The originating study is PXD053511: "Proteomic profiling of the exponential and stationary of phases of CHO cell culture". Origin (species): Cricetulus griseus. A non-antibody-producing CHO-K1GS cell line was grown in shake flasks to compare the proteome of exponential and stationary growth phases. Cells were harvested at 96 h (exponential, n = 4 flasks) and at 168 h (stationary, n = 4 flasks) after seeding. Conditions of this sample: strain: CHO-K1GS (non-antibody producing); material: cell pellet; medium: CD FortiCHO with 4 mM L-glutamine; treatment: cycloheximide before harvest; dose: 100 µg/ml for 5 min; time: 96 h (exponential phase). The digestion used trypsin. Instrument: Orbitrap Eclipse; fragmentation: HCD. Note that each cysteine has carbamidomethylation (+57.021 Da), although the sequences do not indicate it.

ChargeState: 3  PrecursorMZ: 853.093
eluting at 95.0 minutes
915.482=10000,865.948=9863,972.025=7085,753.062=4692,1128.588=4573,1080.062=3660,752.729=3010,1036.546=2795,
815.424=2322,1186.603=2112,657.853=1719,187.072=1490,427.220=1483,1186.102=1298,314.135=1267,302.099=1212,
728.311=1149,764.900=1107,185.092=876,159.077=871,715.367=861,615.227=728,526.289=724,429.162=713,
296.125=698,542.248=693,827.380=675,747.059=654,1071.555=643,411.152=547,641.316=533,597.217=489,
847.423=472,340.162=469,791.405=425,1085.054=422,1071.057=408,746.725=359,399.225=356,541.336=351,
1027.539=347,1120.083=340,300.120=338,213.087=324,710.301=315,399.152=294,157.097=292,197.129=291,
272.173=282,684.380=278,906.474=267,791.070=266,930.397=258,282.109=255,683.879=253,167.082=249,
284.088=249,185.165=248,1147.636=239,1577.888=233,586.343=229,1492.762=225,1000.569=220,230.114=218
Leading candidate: GEDPSELVTTVDQVVCLESARPR (prob. 99%)
Monoisotopic mass: 2556.2490 Da
Backbone bonds with an ion: 13 of 22
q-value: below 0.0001
Observed mass: 2556.257 Da
Order not shown by the fragments: G1-E2, Q13-E18, S19-R21, P22-R23
Fragment assignments: y16++ (915.482); y15++ (865.948); y17++ (972.025); y20+++ isotope (753.062); y20++ (1128.588); y19++ (1080.062); y20+++ (752.729); y18++ (1036.546); y14++ (815.424); y21++ isotope (1186.603); y11++ (657.853); b2 (187.072); internal PSEL (427.220); y21++ (1186.102); internal PSE (314.135); b3 (302.099); b7 (728.311); y13++ (764.900); internal PS (185.092); a2 (159.077); y12++ (715.367); b6 (615.227); internal PSELV (526.289); internal EDPS (429.162); internal PSE-H2O (296.125); b8 (827.380); y19-NH3++ (1071.555); b6-H2O (597.217); prec-NH3+++ (847.423); y21+++ isotope (791.405); y19-H2O++ (1071.057); y18-H2O++ (1027.539); y20-NH3++ (1120.083); internal DPS (300.120); internal DP (213.087); b7-H2O (710.301); b4 (399.152); internal PS-CO (157.097); y2 (272.173); y16-H2O++ (906.474); y21+++ (791.070); internal DPS-H2O (282.109); internal PS-H2O (167.082); b3-H2O (284.088); y5 (586.343)